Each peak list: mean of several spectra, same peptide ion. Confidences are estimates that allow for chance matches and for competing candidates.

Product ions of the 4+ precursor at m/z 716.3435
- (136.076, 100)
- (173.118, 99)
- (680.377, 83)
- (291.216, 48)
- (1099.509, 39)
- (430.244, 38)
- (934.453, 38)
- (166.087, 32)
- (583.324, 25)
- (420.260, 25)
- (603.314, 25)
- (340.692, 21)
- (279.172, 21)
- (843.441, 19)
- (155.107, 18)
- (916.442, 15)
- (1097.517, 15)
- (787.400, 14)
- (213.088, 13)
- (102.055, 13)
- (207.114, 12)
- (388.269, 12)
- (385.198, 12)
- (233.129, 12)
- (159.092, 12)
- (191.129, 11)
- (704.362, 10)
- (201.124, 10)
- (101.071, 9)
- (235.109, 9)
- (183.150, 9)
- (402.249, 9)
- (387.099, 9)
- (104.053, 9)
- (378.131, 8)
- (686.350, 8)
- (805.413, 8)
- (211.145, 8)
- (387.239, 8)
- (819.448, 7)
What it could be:
#1 [iTRAQ4plex]-EITDTTEYLSFDDLTMYPYEK[iTRAQ4plex] - 0.99
Modifications: an iTRAQ 4-plex tag on the N-terminus and an iTRAQ 4-plex tag on K21
Formula: C124[13C]6H192N24[15N]2O44S
Intensity explained: 60%
Cleavages seen: 11 of 20
Protein match: Aminopeptidase P (APP, A0A144A2H0)
Location: 699-719
Taxon: Plasmodium falciparum
Interpreted peaks: 291.216 (y1), 420.260 (y2), 583.324 (y3), 680.377 (y4), 340.692 (y4++), 843.441 (y5), 387.239 (b2), 603.314 (b4), 704.362 (b5), 805.413 (b6), 934.453 (b7), 1097.517 (b8), 402.249 (y2-H2O), 686.350 (b5-H2O), 787.400 (b6-H2O), 916.442 (b7-H2O), 201.124 (internal-LS), 207.114 (internal-SF-CO), 235.109 (internal-SF), 378.131 (internal-FDD), 102.055 (immonium E), 104.053 (immonium M), 136.076 (immonium Y)

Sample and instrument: Derived from Plasmodium falciparum. Fragmentation = HCD.